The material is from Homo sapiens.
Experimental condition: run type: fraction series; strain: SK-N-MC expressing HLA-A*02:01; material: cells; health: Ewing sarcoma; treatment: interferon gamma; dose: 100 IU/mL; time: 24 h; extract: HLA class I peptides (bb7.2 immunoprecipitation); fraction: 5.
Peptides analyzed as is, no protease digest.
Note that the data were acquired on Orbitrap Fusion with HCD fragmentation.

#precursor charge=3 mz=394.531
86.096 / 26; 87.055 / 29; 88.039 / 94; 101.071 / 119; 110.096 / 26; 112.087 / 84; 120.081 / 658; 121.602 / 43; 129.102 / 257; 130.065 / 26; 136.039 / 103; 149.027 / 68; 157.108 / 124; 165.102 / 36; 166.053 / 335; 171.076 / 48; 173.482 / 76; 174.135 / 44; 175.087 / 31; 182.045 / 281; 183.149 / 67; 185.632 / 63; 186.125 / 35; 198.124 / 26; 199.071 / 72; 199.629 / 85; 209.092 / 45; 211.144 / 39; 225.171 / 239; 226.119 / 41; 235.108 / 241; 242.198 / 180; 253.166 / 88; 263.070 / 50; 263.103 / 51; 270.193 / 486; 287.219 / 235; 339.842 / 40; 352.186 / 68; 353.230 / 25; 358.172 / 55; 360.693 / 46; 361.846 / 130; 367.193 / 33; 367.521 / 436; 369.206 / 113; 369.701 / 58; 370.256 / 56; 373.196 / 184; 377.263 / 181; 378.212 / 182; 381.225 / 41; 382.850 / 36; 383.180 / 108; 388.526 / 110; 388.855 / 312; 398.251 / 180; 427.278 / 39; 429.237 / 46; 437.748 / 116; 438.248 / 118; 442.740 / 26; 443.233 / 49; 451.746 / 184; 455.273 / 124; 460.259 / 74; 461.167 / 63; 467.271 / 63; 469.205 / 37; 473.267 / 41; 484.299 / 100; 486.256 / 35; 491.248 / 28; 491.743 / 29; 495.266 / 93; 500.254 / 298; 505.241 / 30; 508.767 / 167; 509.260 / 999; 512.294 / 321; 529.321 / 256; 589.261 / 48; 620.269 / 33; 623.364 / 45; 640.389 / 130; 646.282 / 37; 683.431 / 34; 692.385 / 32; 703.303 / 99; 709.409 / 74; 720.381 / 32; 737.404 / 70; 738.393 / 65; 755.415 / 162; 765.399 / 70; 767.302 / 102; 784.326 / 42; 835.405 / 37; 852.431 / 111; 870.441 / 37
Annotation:
86.096: imm(L/I)
87.055: imm(N)
88.039: imm(D)
101.071: imm(Q)
112.087: imm(R-NH3)
120.081: imm(F)
166.053: y(1)
186.125: int(GK)
199.629: b(3)(2+)
235.108: int(DF-CO)
242.198: a(2)
253.166: b(2)-NH3
263.070: y(2)-NH3
263.103: int(DF)
270.193: b(2)
358.172: int(GGKD)
369.206: b(7)-H2O(2+)
369.701: b(7)-NH3(2+)
370.256: a(3)
373.196: precursor-CH4SO(3+)
378.212: b(7)(2+)
381.225: b(3)-NH3
388.526: precursor-H2O(3+)
388.855: precursor-NH3(3+)
398.251: b(3)
427.278: a(4)
438.248: b(4)-NH3
442.740: b(8)-H2O(2+)
443.233: b(8)-NH3(2+)
451.746: b(8)(2+)
455.273: b(4)
484.299: a(5)
495.266: b(5)-NH3
500.254: b(9)-NH3(2+)
505.241: int(KDFN)
508.767: b(9)(2+)
512.294: b(5)
623.364: b(6)-NH3
640.389: b(6)
737.404: b(7)-H2O
738.393: b(7)-NH3
755.415: b(7)
767.302: y(7)-NH3
784.326: y(7)
Match: RLQGGKDFNM(ox) [99%]
Chemical formula: C49H80N16O16S | Calculated mass: 1180.5659 Da | Backbone bonds with an ion: 8 of 9 | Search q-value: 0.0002 | Observed mass: 1180.571 Da | Residues whose order the peaks leave open: R1-L2